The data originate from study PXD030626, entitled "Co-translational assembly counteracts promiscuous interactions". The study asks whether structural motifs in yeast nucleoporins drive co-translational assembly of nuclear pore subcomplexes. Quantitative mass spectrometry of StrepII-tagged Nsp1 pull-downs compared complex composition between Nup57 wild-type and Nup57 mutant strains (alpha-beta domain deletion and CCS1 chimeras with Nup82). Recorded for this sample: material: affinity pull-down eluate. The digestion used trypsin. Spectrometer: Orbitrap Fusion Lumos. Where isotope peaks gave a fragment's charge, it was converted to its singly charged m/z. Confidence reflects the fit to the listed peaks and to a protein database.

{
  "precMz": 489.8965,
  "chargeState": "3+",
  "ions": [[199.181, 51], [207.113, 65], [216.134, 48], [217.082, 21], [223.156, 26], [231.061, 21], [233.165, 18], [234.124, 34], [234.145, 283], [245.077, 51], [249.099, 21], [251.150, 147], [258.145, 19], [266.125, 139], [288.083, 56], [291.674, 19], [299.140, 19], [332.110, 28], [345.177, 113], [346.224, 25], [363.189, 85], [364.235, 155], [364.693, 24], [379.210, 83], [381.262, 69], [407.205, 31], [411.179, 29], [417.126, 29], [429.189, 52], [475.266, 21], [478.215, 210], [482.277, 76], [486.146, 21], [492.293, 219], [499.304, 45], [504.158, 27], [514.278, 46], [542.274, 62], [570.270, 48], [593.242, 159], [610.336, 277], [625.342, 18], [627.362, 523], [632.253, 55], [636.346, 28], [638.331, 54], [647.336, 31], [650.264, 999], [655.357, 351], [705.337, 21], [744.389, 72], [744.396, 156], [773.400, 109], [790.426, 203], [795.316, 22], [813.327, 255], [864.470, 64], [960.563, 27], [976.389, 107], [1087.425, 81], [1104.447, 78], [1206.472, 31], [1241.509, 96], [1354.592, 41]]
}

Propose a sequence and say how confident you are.
LLHQYYGDDESK [very high]

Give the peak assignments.
a2 at 199.181, y2-H2O at 216.134, int(ES) at 217.082, int(LH-CO) at 223.156, int(DD) at 231.061, y2 at 234.145, int(DE) at 245.077, int(LH) at 251.150, int(HQ) at 266.125, int(GDD) at 288.083, int(DES) at 332.110, y3-H2O at 345.177, b3-H2O at 346.224, y3 at 363.189, b3 at 364.235, int(LHQ) at 379.210, int(GDDE) at 417.126, int(HQY) at 429.189, b4-NH3 at 475.266, y4 at 478.215, b4 at 492.293, int(LHQY) at 542.274, y5 at 593.242, a5 at 627.362, y6-H2O at 632.253, b5-NH3 at 638.331, y6 at 650.264, b5 at 655.357, y7-H2O at 795.316, y7 at 813.327, y8 at 976.389, y9-NH3 at 1087.425, y9 at 1104.447, y10 at 1241.509, y11 at 1354.592

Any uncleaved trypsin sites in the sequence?
Zero missed sites.

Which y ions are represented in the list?
y2, y3, y4, y5, y6, y7, y8, y9, y10 and y11.

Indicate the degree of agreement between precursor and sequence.
We calculate m/z 489.8965, so the error is -0.1 ppm.